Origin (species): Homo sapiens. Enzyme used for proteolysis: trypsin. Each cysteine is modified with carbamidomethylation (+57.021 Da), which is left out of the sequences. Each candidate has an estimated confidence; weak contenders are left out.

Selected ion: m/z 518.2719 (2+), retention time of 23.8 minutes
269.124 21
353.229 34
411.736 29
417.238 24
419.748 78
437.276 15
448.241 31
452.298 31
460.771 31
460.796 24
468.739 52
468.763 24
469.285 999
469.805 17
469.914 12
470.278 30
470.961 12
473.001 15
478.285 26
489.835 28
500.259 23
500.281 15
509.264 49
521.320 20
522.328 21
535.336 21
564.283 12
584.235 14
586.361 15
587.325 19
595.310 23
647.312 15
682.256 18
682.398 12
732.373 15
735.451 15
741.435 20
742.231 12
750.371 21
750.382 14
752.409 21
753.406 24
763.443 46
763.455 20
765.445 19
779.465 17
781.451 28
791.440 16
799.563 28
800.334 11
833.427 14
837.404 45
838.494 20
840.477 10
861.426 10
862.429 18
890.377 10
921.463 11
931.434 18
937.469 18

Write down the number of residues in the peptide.
It contains 8 residues.

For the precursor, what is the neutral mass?
Evaluating 2 × (m/z − 1.00728) gives 1034.529 Da.

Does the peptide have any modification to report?
Yes (phosphorylation on S5).

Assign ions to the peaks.
y3+ +LER at 417.238, y4+ +S[+79.9663] at 584.235, y7++ +PRV at 468.739, b3+ +VPR at 353.229, b4+ +V at 452.298, b6+ +S[+79.9663]L at 732.373, b7+ +E at 861.426, y6-H3PO4+ at 741.435, y7-H3PO4+ at 838.494, y7-H3PO4++ at 419.748, b5-H3PO4+ at 521.320, b7-H3PO4+ at 763.443, a7+ at 833.427, precursor-H3PO4++ at 469.285, precursor-H2O++ at 509.264

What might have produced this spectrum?
VPRVS[+79.9663]LER, high

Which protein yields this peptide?
Protein DOP1B (DOP1B, Q9Y3R5), residues 606 to 613; it is shared, with other genes numbering 1.

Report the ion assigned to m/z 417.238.
The identity of the m/z 417.238 peak is y3+: the last 3 residues (LER), charge 1+.

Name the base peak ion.
The peak at m/z 469.285 is the ion precursor-H3PO4++, which here means the whole peptide after loss of phosphoric acid.